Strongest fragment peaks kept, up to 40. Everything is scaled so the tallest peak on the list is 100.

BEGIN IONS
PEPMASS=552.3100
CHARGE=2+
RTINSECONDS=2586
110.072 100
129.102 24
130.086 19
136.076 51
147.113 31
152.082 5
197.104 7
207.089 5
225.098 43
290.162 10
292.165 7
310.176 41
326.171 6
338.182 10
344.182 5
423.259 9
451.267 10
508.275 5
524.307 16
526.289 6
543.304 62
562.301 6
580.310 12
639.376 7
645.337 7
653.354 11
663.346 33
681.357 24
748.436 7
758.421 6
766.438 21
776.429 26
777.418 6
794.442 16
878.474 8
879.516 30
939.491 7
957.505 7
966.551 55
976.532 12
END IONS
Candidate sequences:
#1 HSLLQ[+0.9840]TLYK [high, 99%]
Mods: deamidation on Q5 | Calculated monoisotopic mass: 1102.6023 Da | Precursor mass error: +2.9 ppm | Intensity explained: 90% | Backbone bonds with an ion: 8 of 8 | Protein match: Ran GTPase-activating protein 1 (RANGAP1, P46060) | Protein positions: 578-586
Ion assignments:
imm H: 110.07
precursor-H2O(2+): 543.30
y8: 966.55
imm Y: 136.08
b2: 225.10
y2: 310.18
b6-H2O: 663.35
y1: 147.11
y7: 879.52
b7-H2O: 776.43
b6: 681.36
y1-H2O: 129.10
y6: 766.44
y1-NH3: 130.09
b7: 794.44
y4: 524.31
b5: 580.31
y5: 653.35
b4: 451.27
b3: 338.18
y3: 423.26
y2-H2O: 292.17
a2: 197.10
b8-H2O: 939.49
b8: 957.51
b7-NH3: 777.42
internal-LQ[+0.9840]T-H2O: 326.17
b5-H2O: 562.30
internal-LQ[+0.9840]T: 344.18
b2-H2O: 207.09

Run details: Sample organism: Homo sapiens. Protease: trypsin. Fragmentation | HCD.